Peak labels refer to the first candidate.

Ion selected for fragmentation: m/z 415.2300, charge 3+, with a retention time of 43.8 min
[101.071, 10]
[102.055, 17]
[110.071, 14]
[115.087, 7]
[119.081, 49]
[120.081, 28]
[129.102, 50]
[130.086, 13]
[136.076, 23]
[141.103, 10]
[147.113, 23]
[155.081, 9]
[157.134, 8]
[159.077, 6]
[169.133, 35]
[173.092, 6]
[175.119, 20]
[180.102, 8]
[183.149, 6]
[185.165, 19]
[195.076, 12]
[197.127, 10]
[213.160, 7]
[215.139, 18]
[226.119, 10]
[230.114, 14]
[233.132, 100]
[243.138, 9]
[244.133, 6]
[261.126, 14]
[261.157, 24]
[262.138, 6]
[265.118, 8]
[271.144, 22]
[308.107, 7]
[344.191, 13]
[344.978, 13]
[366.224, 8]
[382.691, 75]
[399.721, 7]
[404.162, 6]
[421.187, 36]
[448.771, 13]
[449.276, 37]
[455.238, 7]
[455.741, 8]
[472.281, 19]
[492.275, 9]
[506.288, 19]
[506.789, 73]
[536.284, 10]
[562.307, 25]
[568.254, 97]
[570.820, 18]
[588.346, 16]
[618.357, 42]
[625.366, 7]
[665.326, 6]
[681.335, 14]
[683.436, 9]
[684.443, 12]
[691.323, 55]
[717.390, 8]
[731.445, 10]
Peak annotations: 147.113: y1 +K, 262.138: y2 +D, 472.281: y4 +PL, 344.191: b3 +KSQ, 625.366: b6 +PAI, 129.102: y1-H2O, 130.086: y1-NH3, 244.133: y2-H2O, 101.071: Imm-Q
First choice: KSQPAIM(+15.99)PLDK [90%]
PTMs: oxidation on M7
Mass error: +3.2 ppm
Matched intensity: 11%
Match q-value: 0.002
Measured neutral mass: 1242.668 Da

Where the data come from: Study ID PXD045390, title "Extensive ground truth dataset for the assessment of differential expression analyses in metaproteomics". Protease: trypsin. Fragmentation: HCD; instrument: Orbitrap Exploris 480.